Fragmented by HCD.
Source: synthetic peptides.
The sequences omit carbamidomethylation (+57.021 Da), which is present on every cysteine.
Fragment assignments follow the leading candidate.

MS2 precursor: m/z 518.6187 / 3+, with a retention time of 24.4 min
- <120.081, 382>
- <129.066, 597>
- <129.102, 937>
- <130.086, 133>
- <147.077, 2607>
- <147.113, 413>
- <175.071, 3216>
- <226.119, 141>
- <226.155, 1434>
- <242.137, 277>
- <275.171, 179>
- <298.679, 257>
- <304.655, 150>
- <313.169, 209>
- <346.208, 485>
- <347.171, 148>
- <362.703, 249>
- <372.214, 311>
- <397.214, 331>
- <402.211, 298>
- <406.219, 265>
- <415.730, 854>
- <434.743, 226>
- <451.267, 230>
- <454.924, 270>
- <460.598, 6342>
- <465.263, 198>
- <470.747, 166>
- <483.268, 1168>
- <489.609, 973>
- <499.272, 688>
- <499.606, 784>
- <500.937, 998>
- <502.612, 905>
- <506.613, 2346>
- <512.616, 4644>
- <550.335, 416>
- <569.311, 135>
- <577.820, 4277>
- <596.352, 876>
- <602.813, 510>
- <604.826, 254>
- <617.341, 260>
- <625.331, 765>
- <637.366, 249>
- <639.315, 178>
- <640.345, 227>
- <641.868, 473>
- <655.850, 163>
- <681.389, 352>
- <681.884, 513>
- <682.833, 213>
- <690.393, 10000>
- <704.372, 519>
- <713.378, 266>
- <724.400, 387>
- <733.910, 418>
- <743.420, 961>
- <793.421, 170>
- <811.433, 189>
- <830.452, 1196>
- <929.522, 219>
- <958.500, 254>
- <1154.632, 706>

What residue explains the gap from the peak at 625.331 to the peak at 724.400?
The match is valine (V): gap 99.069, residue mass 99.068.

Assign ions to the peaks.
y1 +K 147.113, y2 +Q 275.171, y3 +A 346.208, y4 +H 483.268, y4^2+ 242.137, y5 +L 596.352, y5^2+ 298.679, y6 +F 743.420, y6^2+ 372.214, y7 +S 830.452, y7^2+ 415.730, y8 +V 929.522, y8^2+ 465.263, y10 +PQ 1154.632, y10^2+ 577.820, y11^2+ +K 641.868, y12^2+ +P 690.393, y12^3+ 460.598, y13^2+ +S 733.910, y13^3+ 489.609, b2 +SS 175.071, b6 625.331, b6^2+ 313.169, b7 +V 724.400, b7^2+ 362.703, b8 +S 811.433, b8^2+ 406.219, b9 +F 958.500, b11^2+ +LH 604.826, b12^2+ +A 640.345, b13^2+ +Q 704.372, y1-18 129.102, y1-17 130.086, y10-17^2+ 569.311, y12-18^2+ 681.389, y12-17^2+ 681.884, b6-17^2+ 304.655, b8-18 793.421, b8-18^2+ 397.214, b9-18^2+ 470.747, a2 147.077, prec-18^3+ 512.616, int. PQ 226.119, int. PK 226.155, int. PKPQ 451.267, int. PKPQV 550.335, int. PKPQVS 637.366, imm(F) 120.081

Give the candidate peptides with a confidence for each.
SSPKPQVSFLHAQK
Probability: 99%